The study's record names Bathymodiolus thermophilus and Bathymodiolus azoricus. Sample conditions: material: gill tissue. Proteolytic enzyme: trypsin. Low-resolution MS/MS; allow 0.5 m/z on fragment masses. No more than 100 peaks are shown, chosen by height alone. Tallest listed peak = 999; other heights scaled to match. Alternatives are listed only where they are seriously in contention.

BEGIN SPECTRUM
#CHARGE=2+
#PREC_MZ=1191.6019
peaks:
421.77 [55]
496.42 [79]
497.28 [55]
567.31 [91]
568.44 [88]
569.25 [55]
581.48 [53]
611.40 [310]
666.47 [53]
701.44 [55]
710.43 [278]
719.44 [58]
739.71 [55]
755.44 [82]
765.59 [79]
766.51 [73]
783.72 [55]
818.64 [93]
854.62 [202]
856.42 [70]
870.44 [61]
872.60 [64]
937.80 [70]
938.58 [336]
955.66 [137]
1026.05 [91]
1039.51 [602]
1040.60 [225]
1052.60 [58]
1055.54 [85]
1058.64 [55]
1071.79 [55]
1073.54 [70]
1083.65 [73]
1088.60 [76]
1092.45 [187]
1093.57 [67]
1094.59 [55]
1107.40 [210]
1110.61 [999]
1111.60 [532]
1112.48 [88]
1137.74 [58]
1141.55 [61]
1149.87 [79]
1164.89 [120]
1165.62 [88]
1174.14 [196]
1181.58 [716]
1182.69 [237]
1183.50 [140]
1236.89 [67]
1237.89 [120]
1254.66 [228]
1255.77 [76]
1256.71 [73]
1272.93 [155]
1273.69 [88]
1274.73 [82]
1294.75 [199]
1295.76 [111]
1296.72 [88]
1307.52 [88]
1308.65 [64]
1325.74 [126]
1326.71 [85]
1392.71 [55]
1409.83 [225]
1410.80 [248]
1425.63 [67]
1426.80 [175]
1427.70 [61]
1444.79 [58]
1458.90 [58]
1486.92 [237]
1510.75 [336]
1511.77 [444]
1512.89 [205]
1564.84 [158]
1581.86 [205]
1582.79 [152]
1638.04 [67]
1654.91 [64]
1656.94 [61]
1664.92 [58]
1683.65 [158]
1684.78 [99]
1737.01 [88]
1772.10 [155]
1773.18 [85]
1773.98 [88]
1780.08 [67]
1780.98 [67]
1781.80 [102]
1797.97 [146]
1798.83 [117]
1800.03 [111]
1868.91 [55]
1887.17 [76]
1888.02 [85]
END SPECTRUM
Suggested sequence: VTIATVDTATDLAATDLVDGEYK, probability 99%
Elemental formula: C103H168N24O40; Bond coverage: 12 of 22; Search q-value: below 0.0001; Neutral mass: 2381.189 Da
Annotation: 496.42 is y4 | 611.40 is y5 | 710.43 is y6 | 938.58 is y8 | 1039.51 is y9 | 1110.61 is y10 | 1181.58 is y11 | 1294.75 is y12 | 1409.83 is y13 | 1510.75 is y14 | 1581.86 is y15 | 1797.97 is y17 | 872.60 is b9 | 1088.60 is b11 | 1444.79 is b15 | 1772.10 is b18 | 1887.17 is b19 | 1392.71 is y13-NH3 | 1564.84 is y15-NH3 | 1664.92 is y16-H2O | 1026.05 is y20-H2O++ | 854.62 is b9-H2O | 955.66 is b10-H2O | 1254.66 is b13-H2O | 1325.74 is b14-H2O | 1426.80 is b15-H2O | 1654.91 is b17-H2O | 1040.60 is y9 isotope | 1111.60 is y10 isotope | 1295.76 is y12 isotope | 1326.71 is b14-H2O isotope | 1410.80 is y13 isotope | 1427.70 is b15-H2O isotope | 1582.79 is y15 isotope | 1773.18 is b18 isotope | 1798.83 is y17 isotope | 1888.02 is b19 isotope